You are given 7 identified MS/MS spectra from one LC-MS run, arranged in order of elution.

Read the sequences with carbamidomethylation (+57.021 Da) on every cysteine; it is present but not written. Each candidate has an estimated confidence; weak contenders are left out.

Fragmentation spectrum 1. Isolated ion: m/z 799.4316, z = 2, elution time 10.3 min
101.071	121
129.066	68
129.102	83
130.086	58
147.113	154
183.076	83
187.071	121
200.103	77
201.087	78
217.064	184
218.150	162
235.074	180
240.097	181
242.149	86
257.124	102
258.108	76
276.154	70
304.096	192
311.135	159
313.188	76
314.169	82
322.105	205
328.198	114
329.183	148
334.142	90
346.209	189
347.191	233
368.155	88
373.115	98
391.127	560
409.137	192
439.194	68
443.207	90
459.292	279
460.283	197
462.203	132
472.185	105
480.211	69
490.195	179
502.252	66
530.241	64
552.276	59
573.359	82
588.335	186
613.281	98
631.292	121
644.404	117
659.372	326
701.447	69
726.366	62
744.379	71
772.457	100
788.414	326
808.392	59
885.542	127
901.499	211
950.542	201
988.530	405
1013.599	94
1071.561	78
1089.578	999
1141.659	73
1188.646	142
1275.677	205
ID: EAQQQQLQALIAEK
Confidence: 0.99
Calculated mass: 1596.8471 Da
Precursor mass error: +0.9 ppm
Order not shown by the fragments: E1-A2
Peak assignments:
101.071	121	Q immonium
129.066	68	none
129.102	83	y_1-H2O
130.086	58	y_1-NH3
147.113	154	y_1
183.076	83	b_2-H2O
187.071	121	none
200.103	77	none
201.087	78	b_2
217.064	184	none
218.150	162	none
235.074	180	none
240.097	181	none
242.149	86	none
257.124	102	none
258.108	76	none
276.154	70	y_2
304.096	192	none
311.135	159	b_3-H2O
313.188	76	none
314.169	82	none
322.105	205	none
328.198	114	none
329.183	148	y_3-H2O
334.142	90	none
346.209	189	none
347.191	233	y_3
368.155	88	none
373.115	98	none
391.127	560	none
409.137	192	none
439.194	68	b_4-H2O
443.207	90	none
459.292	279	none
460.283	197	none
462.203	132	none
472.185	105	none
480.211	69	none
490.195	179	none
502.252	66	none
530.241	64	none
552.276	59	none
573.359	82	y_5
588.335	186	none
613.281	98	none
631.292	121	none
644.404	117	y_6
659.372	326	none
701.447	69	none
726.366	62	none
744.379	71	none
772.457	100	y_7
788.414	326	none
808.392	59	b_7-H2O
885.542	127	y_8
901.499	211	none
950.542	201	none
988.530	405	none
1013.599	94	y_9
1071.561	78	none
1089.578	999	none
1141.659	73	y_10
1188.646	142	none
1275.677	205	none
Probable co-eluting peptide: SSM(ox)SVTSLEAELQAK (2+, m/z 798.89): y_2 218.15, b_3 322.11, y_3 346.21, b_4 409.14, y_4 459.29, y_5 588.34, y_6 659.37, y_7 788.41, y_8 901.50, y_9 988.53, y_10 1089.58, y_11 1188.65, y_12 1275.68

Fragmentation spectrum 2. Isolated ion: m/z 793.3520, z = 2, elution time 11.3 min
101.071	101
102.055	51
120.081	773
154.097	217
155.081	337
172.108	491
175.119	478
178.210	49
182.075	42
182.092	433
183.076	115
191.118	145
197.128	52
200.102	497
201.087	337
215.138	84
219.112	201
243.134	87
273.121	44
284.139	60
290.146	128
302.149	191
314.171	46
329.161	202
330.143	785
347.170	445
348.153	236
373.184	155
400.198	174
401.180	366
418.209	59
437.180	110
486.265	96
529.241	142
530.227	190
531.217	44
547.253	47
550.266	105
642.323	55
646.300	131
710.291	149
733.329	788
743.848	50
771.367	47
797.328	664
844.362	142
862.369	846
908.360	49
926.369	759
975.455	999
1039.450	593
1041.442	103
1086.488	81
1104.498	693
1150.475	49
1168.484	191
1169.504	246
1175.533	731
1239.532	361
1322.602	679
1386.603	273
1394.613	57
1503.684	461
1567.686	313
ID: QAFAELESCLM(ox)DR
Confidence: 0.99
Calculated mass: 1584.6912 Da
Precursor mass error: -1.1 ppm
Order not shown by the fragments: Q1-A2
Peak assignments:
101.071	101	a_1
102.055	51	E immonium
120.081	773	F immonium
154.097	217	none
155.081	337	none
172.108	491	a_2
175.119	478	y_1
178.210	49	none
182.075	42	none
182.092	433	b_2-H2O
183.076	115	b_2-NH3
191.118	145	int AF-CO
197.128	52	none
200.102	497	b_2
201.087	337	int AE
215.138	84	int EL-CO
219.112	201	int AF
243.134	87	int EL
273.121	44	y_2-NH3
284.139	60	none
290.146	128	y_2
302.149	191	none
314.171	46	int AEL
329.161	202	b_3-H2O
330.143	785	b_3-NH3
347.170	445	b_3
348.153	236	int FAE
373.184	155	y_3-CH4SO
400.198	174	b_4-H2O
401.180	366	b_4-NH3
418.209	59	b_4
437.180	110	y_3
486.265	96	y_4-CH4SO
529.241	142	b_5-H2O
530.227	190	b_5-NH3
531.217	44	none
547.253	47	b_5
550.266	105	y_4
642.323	55	b_6-H2O
646.300	131	y_5-CH4SO
710.291	149	y_5
733.329	788	y_6-CH4SO
743.848	50	none
771.367	47	b_7-H2O
797.328	664	y_6
844.362	142	none
862.369	846	y_7-CH4SO
908.360	49	y_7-H2O
926.369	759	y_7
975.455	999	y_8-CH4SO
1039.450	593	y_8
1041.442	103	none
1086.488	81	none
1104.498	693	y_9-CH4SO
1150.475	49	y_9-H2O
1168.484	191	y_9
1169.504	246	none
1175.533	731	y_10-CH4SO
1239.532	361	y_10
1322.602	679	y_11-CH4SO
1386.603	273	y_11
1394.613	57	none
1503.684	461	none
1567.686	313	none

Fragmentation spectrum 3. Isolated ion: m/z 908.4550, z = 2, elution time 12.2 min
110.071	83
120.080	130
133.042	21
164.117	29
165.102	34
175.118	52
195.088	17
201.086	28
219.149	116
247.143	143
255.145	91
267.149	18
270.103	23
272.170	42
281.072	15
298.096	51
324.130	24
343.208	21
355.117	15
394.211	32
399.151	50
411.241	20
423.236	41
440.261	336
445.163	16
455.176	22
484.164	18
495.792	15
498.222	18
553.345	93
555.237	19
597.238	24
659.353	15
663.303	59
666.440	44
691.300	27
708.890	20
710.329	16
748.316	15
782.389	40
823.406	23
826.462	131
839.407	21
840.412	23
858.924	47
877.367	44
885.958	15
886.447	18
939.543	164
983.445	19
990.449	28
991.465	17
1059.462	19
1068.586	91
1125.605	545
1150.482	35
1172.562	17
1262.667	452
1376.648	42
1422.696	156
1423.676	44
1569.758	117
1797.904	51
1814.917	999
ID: VFFCHGELCIIPAPR
Confidence: 0.99
Calculated mass: 1814.8960 Da
Precursor mass error: -0.3 ppm
Order not shown by the fragments: none
Peak assignments:
110.071	83	H immonium
120.080	130	F immonium
133.042	21	C(cam) immonium
164.117	29	none
165.102	34	none
175.118	52	y_1
195.088	17	int HG
201.086	28	none
219.149	116	a_2
247.143	143	b_2
255.145	91	y_2-NH3
267.149	18	none
270.103	23	int CH-CO
272.170	42	y_2
281.072	15	none
298.096	51	int CH
324.130	24	int HGE
343.208	21	y_3
355.117	15	int CHG
394.211	32	b_3
399.151	50	none
411.241	20	none
423.236	41	y_4-NH3
440.261	336	y_4
445.163	16	int FCH
455.176	22	int FFC
484.164	18	int CHGE
495.792	15	none
498.222	18	none
553.345	93	y_5
555.237	19	none
597.238	24	none
659.353	15	none
663.303	59	a_5
666.440	44	none
691.300	27	b_5
708.890	20	none
710.329	16	none
748.316	15	b_6
782.389	40	none
823.406	23	none
826.462	131	y_7
839.407	21	none
840.412	23	none
858.924	47	y_14^2+
877.367	44	b_7
885.958	15	none
886.447	18	none
939.543	164	y_8
983.445	19	none
990.449	28	b_8
991.465	17	none
1059.462	19	none
1068.586	91	y_9
1125.605	545	y_10
1150.482	35	b_9
1172.562	17	none
1262.667	452	y_11
1376.648	42	b_11
1422.696	156	y_12
1423.676	44	none
1569.758	117	y_13
1797.904	51	none
1814.917	999	none

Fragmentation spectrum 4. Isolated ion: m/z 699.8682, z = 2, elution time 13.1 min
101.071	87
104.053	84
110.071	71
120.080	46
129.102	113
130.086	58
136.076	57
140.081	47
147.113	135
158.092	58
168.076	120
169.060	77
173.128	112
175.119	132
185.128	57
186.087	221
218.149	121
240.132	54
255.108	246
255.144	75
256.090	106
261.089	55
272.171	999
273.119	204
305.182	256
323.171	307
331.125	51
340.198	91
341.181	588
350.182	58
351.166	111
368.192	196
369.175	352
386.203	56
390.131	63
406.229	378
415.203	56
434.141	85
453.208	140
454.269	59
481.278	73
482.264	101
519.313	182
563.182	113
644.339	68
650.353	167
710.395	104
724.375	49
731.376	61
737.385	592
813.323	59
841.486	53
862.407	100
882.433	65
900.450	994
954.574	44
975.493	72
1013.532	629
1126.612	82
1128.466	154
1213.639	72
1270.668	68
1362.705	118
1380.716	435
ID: QGSILYSMLTSAK
Confidence: 0.99
Calculated mass: 1397.7225 Da
Precursor mass error: -0.4 ppm
Order not shown by the fragments: none
Peak assignments:
101.071	87	a_1
104.053	84	M immonium
110.071	71	none
120.080	46	none
129.102	113	y_1-H2O
130.086	58	y_1-NH3
136.076	57	Y immonium
140.081	47	none
147.113	135	y_1
158.092	58	a_2
168.076	120	b_2-H2O
169.060	77	b_2-NH3
173.128	112	none
175.119	132	none
185.128	57	none
186.087	221	b_2
218.149	121	y_2
240.132	54	none
255.108	246	b_3-H2O
255.144	75	none
256.090	106	b_3-NH3
261.089	55	none
272.171	999	none
273.119	204	b_3
305.182	256	y_3
323.171	307	none
331.125	51	none
340.198	91	none
341.181	588	none
350.182	58	none
351.166	111	none
368.192	196	b_4-H2O
369.175	352	b_4-NH3
386.203	56	b_4
390.131	63	none
406.229	378	y_4
415.203	56	none
434.141	85	none
453.208	140	none
454.269	59	none
481.278	73	b_5-H2O
482.264	101	b_5-NH3
519.313	182	y_5
563.182	113	none
644.339	68	b_6-H2O
650.353	167	y_6
710.395	104	none
724.375	49	none
731.376	61	b_7-H2O
737.385	592	y_7
813.323	59	none
841.486	53	none
862.407	100	b_8-H2O
882.433	65	y_8-H2O
900.450	994	y_8
954.574	44	none
975.493	72	b_9-H2O
1013.532	629	y_9
1126.612	82	y_10
1128.466	154	none
1213.639	72	y_11
1270.668	68	y_12
1362.705	118	none
1380.716	435	none

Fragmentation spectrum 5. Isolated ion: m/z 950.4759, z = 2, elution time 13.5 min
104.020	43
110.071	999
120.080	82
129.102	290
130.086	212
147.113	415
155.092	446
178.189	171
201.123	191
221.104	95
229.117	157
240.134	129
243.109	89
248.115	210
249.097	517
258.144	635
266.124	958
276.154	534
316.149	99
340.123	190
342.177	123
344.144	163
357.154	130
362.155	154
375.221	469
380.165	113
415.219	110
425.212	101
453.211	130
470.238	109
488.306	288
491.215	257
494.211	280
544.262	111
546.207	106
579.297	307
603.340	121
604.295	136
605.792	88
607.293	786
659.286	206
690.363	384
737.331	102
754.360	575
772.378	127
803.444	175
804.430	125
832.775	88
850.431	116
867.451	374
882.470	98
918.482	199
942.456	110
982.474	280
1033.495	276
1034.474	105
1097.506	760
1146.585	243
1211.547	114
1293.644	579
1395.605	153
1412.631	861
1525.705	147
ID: HQNNIFIDDISDIVEK
Confidence: 0.99
Calculated mass: 1898.9374 Da
Precursor mass error: -0.1 ppm
Order not shown by the fragments: H1-Q2
Peak assignments:
104.020	43	none
110.071	999	H immonium
120.080	82	F immonium
129.102	290	y_1-H2O
130.086	212	y_1-NH3
147.113	415	y_1
155.092	446	none
178.189	171	none
201.123	191	int IS
221.104	95	none
229.117	157	int ID
240.134	129	none
243.109	89	int QN
248.115	210	b_2-H2O
249.097	517	b_2-NH3
258.144	635	y_2-H2O
266.124	958	b_2
276.154	534	y_2
316.149	99	int DIS
340.123	190	none
342.177	123	int NNI
344.144	163	int IDD
357.154	130	none
362.155	154	b_3-H2O
375.221	469	y_3
380.165	113	b_3
415.219	110	int SDIV
425.212	101	none
453.211	130	none
470.238	109	int QNNI
488.306	288	y_4
491.215	257	int FIDD
494.211	280	b_4
544.262	111	none
546.207	106	none
579.297	307	a_5
603.340	121	y_5
604.295	136	none
605.792	88	b_10^2+
607.293	786	b_5
659.286	206	none
690.363	384	y_6
737.331	102	b_6-NH3
754.360	575	b_6
772.378	127	none
803.444	175	y_7
804.430	125	none
832.775	88	none
850.431	116	b_7-NH3
867.451	374	b_7
882.470	98	none
918.482	199	y_8
942.456	110	none
982.474	280	b_8
1033.495	276	y_9
1034.474	105	none
1097.506	760	b_9
1146.585	243	y_10
1211.547	114	none
1293.644	579	y_11
1395.605	153	b_12-NH3
1412.631	861	b_12
1525.705	147	b_13

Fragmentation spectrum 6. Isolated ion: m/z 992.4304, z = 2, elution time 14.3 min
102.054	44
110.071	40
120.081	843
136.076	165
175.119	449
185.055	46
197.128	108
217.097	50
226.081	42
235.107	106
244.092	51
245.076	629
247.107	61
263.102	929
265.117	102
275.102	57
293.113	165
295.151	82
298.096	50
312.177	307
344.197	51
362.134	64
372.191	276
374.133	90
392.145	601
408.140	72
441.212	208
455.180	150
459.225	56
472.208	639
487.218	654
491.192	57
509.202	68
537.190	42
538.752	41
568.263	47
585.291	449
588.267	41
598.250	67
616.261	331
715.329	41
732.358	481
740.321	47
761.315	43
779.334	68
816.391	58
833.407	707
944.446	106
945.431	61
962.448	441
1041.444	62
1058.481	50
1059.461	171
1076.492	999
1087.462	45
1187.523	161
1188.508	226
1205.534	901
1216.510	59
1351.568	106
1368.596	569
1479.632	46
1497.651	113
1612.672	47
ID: (pyro)-QIFDEYENETFLCHR
Confidence: 0.99
Calculated mass: 1982.8469 Da
Precursor mass error: -0.3 ppm
Order not shown by the fragments: Q1-F3
Peak assignments:
102.054	44	E immonium
110.071	40	H immonium
120.081	843	F immonium
136.076	165	Y immonium
175.119	449	y_1
185.055	46	none
197.128	108	a_2
217.097	50	none
226.081	42	int EN-H2O
235.107	106	int FD-CO
244.092	51	int EN
245.076	629	int DE
247.107	61	none
263.102	929	int FD
265.117	102	int EY-CO
275.102	57	int EY-H2O
293.113	165	int EY
295.151	82	y_2-NH3
298.096	50	int CH
312.177	307	y_2
344.197	51	a_3
362.134	64	none
372.191	276	b_3
374.133	90	int FDE-H2O
392.145	601	int FDE
408.140	72	int DEY
441.212	208	none
455.180	150	y_3-NH3
459.225	56	a_4
472.208	639	y_3
487.218	654	b_4
491.192	57	none
509.202	68	none
537.190	42	none
538.752	41	y_8^2+
568.263	47	y_4-NH3
585.291	449	y_4
588.267	41	a_5
598.250	67	b_5-H2O
616.261	331	b_5
715.329	41	y_5-NH3
732.358	481	y_5
740.321	47	y_11-H2O^2+
761.315	43	b_6-H2O
779.334	68	none
816.391	58	none
833.407	707	y_6
944.446	106	y_7-H2O
945.431	61	y_7-NH3
962.448	441	y_7
1041.444	62	none
1058.481	50	y_8-H2O
1059.461	171	y_8-NH3
1076.492	999	y_8
1087.462	45	none
1187.523	161	y_9-H2O
1188.508	226	y_9-NH3
1205.534	901	y_9
1216.510	59	none
1351.568	106	y_10-NH3
1368.596	569	y_10
1479.632	46	y_11-H2O
1497.651	113	y_11
1612.672	47	y_12

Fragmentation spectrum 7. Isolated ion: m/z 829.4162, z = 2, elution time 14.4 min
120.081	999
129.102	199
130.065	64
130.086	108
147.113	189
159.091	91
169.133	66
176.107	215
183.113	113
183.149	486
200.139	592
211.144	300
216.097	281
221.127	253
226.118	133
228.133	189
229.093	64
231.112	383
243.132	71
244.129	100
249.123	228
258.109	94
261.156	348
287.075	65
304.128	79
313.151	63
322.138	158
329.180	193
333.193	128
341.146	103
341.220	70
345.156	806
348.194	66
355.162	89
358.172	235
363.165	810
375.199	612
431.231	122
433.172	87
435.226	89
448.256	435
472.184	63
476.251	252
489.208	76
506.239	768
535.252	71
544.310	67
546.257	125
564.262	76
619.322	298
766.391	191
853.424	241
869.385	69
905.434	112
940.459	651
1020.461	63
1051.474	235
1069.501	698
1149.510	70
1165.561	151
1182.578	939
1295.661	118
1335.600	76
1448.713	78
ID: FTNILESSFLMNNK
Confidence: 0.99
Calculated mass: 1656.8181 Da
Precursor mass error: -0.2 ppm
Order not shown by the fragments: F1-T2
Peak assignments:
120.081	999	F immonium
129.102	199	y_1-H2O
130.065	64	none
130.086	108	y_1-NH3
147.113	189	y_1
159.091	91	none
169.133	66	none
176.107	215	none
183.113	113	none
183.149	486	none
200.139	592	int NI-CO
211.144	300	none
216.097	281	int TN
221.127	253	a_2
226.118	133	none
228.133	189	int NI
229.093	64	int NN
231.112	383	b_2-H2O
243.132	71	int LE
244.129	100	y_2-NH3
249.123	228	b_2
258.109	94	none
261.156	348	y_2
287.075	65	none
304.128	79	int SSF-H2O
313.151	63	none
322.138	158	int SSF
329.180	193	int TNI
333.193	128	none
341.146	103	none
341.220	70	int NIL
345.156	806	b_3-H2O
348.194	66	int SFL
355.162	89	none
358.172	235	y_3-NH3
363.165	810	b_3
375.199	612	y_3
431.231	122	none
433.172	87	none
435.226	89	int SSFL
448.256	435	a_4
472.184	63	none
476.251	252	b_4
489.208	76	y_4-NH3
506.239	768	y_4
535.252	71	y_9^2+
544.310	67	none
546.257	125	none
564.262	76	none
619.322	298	y_5
766.391	191	y_6
853.424	241	y_7
869.385	69	none
905.434	112	none
940.459	651	y_8
1020.461	63	none
1051.474	235	y_9-H2O
1069.501	698	y_9
1149.510	70	none
1165.561	151	y_10-NH3
1182.578	939	y_10
1295.661	118	y_11
1335.600	76	none
1448.713	78	none

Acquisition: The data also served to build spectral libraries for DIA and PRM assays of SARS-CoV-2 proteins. Enzyme: trypsin. The instrument used was Orbitrap Fusion Lumos.